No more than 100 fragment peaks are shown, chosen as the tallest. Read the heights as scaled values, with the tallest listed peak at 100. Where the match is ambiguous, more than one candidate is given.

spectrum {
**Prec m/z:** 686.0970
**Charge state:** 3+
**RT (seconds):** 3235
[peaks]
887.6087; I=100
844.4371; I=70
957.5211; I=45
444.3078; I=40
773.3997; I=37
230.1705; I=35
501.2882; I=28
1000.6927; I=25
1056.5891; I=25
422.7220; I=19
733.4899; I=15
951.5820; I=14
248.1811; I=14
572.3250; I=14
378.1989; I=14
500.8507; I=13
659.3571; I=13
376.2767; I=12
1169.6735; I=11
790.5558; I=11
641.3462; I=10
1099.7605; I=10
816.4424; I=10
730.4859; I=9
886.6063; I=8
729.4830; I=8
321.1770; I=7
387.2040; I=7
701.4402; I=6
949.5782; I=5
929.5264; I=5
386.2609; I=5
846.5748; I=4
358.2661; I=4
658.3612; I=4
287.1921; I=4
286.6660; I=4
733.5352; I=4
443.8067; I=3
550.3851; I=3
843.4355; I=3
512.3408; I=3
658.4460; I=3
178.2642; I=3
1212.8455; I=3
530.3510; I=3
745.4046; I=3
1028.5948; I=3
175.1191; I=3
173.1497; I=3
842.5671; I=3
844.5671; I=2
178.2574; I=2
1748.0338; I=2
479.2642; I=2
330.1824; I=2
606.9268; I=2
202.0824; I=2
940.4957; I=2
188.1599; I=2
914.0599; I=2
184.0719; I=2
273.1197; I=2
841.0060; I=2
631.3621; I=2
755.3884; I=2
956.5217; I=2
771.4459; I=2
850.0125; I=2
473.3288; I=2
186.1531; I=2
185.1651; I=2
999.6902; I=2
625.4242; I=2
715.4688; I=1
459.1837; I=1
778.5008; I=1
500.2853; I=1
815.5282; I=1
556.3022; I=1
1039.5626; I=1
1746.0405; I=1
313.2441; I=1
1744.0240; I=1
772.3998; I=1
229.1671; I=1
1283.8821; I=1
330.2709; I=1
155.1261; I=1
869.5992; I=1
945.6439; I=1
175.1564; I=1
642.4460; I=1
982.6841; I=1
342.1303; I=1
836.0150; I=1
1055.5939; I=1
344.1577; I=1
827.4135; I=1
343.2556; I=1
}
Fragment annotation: 376.2767 y1 +K[TMT6plex], 733.5352 y2 +K[TMT6plex], 790.5558 y3 +G, 887.6087 y4 +P, 444.3078 y4++, 1000.6927 y5 +L, 500.8507 y5++, 1099.7605 y6 +V, 550.3851 y6++, 1212.8455 y7 +L, 606.9268 y7++, 1283.8821 y8 +A, 642.4460 y8++, 778.5008 y11++ +ASN, 836.0150 y12++ +D, 287.1921 b1 +[TMT6plex]-G, 386.2609 b2 +V, 501.2882 b3 +D, 572.3250 b4 +A, 659.3571 b5 +S, 773.3997 b6 +N, 844.4371 b7 +A, 957.5211 b8 +L, 1056.5891 b9 +V, 1169.6735 b10 +L, 841.0060 b13++ +PGK[TMT6plex], 869.5992 y4-H2O, 641.3462 b5-H2O, 755.3884 b6-H2O, 827.4135 b7-NH3, 940.4957 b8-NH3, 1039.5626 b9-NH3, 358.2661 a2, 631.3621 a5, 745.4046 a6, 816.4424 a7, 929.5264 a8, 1028.5948 a9, 184.0719 internal SN-H2O, 202.0824 internal SN, 273.1197 internal ASN, 344.1577 internal ASNA, 512.3408 internal PGK[TMT6plex], 625.4242 internal LPGK[TMT6plex], 230.1705 whole tag
Peptide candidates:
- [TMT6plex]-GVDASNALVLPGK[TMT6plex]K[TMT6plex] 99%
Modified residues: a TMT 6/10/11-plex tag on the N-terminus, a TMT 6/10/11-plex tag on K13 and a TMT 6/10/11-plex tag on K14 | Chemical formula: C84[13C]12H165N20[15N]3O25 | Share of listed intensity explained: 73% | Cleavages seen: 13 of 13 | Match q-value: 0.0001 | Organism: Cricetulus griseus

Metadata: This sample is of Cricetulus griseus origin. Recorded for this sample: tmt channels: CHO-K1-IgG cells, CHL-YN-IgG cells, lung tissue (triplicates); fraction: 24. Digest: trypsin. Spectra were recorded on Orbitrap Fusion Lumos using HCD fragmentation.